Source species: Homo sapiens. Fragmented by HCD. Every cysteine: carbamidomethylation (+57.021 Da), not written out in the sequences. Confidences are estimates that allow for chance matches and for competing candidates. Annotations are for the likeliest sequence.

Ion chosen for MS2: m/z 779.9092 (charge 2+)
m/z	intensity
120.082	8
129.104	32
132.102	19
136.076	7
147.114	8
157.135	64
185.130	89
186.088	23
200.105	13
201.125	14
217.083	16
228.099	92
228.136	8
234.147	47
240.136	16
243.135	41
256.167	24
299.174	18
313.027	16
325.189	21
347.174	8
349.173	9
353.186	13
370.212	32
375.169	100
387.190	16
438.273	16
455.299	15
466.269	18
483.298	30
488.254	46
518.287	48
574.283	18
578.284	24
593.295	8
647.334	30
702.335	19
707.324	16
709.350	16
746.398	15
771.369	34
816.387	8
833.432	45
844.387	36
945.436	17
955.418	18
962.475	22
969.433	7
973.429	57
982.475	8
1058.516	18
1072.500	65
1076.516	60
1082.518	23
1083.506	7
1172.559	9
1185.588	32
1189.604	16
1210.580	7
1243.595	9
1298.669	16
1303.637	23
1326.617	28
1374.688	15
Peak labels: 132.10 (y1 +L), 518.29 (y4 +KEE), 647.33 (y5 +E), 746.40 (y6 +V), 833.43 (y7 +S), 962.48 (y8 +E), 1076.52 (y9 +N), 1189.60 (y10 +L), 1303.64 (y11 +N), 1374.69 (y12 +A), 185.13 (b2 +AL), 256.17 (b3 +A), 370.21 (b4 +N), 483.30 (b5 +L), 1298.67 (b12), 243.14 (y2-H2O), 1058.52 (y9-H2O), 353.19 (b4-NH3), 466.27 (b5-NH3), 709.35 (b7-NH3), 157.14 (a2), 455.30 (a5), 186.09 (int. AN), 217.08 (int. ES), 228.14 (int. NL), 299.17 (int. LAN), 387.19 (int. EKE)
Peptide call: ALANLNESVEKEEL
Confidence: secure, 99%
PTMs: none | Formula: C66H111N17O26 | Theoretical neutral mass: 1557.7886 Da | Precursor mass error: +9.8 ppm | Share of listed intensity explained: 45% | Bond coverage: 11 of 13 | Order not shown by the fragments: A1-L2, K11-E12